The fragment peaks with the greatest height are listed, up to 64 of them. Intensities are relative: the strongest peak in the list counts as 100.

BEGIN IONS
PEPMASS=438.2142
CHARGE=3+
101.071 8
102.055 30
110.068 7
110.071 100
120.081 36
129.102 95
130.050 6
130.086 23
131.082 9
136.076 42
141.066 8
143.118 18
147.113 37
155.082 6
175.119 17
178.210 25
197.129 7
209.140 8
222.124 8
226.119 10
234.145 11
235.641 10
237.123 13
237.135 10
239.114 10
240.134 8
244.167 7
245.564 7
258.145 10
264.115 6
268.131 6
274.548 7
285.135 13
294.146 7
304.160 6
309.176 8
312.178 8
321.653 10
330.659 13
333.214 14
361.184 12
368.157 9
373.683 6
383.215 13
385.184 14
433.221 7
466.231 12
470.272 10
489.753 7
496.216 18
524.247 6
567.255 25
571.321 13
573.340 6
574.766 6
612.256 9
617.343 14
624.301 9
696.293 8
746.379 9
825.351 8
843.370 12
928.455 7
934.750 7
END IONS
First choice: EKKT(ph)EQNNLK with an M+1 precursor 55%; EKKT(ph)EQ(deam)NNLK 20%; EKKT(ph)EQN(deam)NLK 10%
Precursor neutral mass: 1311.621 Da (M+1 peak)
Interpreted peaks, taking the likeliest candidate: y1 at 147.113, b2 at 258.145, b4 at 567.255, b5 at 696.293, y1-H2O at 129.102, y1-NH3 at 130.086, y4-H2O at 470.272, b2-H2O at 240.134, b9-NH3(2+) at 574.766, a1 at 102.055, immonium Q at 101.071

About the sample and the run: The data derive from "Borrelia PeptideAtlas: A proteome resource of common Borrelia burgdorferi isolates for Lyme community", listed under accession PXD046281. The sample was obtained from Borreliella burgdorferi. Sample conditions: run type: fraction series; strain: B31-5A4; extract: total proteome, high pH reversed-phase fractionation; fraction: fraction 9.